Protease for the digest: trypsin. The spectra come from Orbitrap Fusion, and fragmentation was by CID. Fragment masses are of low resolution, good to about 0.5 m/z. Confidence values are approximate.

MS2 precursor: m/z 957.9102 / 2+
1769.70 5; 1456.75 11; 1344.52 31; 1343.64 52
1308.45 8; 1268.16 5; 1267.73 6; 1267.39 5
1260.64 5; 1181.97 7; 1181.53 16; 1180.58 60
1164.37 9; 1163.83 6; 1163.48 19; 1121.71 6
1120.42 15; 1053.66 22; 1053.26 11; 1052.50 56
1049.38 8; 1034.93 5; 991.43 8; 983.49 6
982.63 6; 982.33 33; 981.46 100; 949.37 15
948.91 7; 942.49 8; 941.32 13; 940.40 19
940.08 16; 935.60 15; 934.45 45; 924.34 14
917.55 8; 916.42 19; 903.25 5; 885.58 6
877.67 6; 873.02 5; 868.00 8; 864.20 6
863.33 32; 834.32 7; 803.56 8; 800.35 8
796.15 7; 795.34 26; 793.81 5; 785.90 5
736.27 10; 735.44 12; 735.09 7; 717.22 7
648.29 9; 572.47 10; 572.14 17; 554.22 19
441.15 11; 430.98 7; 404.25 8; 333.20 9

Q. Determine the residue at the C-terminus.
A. Lysine (K)

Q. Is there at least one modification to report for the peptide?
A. None to report.

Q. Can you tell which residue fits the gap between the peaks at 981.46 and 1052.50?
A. Taking the difference yields 71.04, in agreement with alanine (A), residue mass 71.04.

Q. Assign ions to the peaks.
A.
y3	333.20
y4	404.25
b4-H2O	441.15
b5-H2O	554.22
b5	572.14
y6	648.29
b6-H2O	717.22
b6	735.44
y7	795.34
y7 13C	796.15
b7	863.33
b7 13C	864.20
b8-H2O	916.42
b8-H2O 13C	917.55
y8	924.34
b8	934.45
b8 13C	935.60
prec-H2O 2+	948.91
y9	981.46
y9 13C	982.33
b9	991.43
y10	1052.50
b10	1120.42
y11-NH3	1163.48
y11	1180.58
y11 13C	1181.53
b11	1267.73
y12	1343.64
y12 13C	1344.52
y13	1456.75

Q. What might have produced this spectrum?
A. EAEELYQAGEFDEAGEK
Confidence: very strong, 99%
Alternative assignments: -

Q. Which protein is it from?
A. CHAT domain-containing protein (AB1Y20_005599, A0AB34J4N6), residues 86 to 102.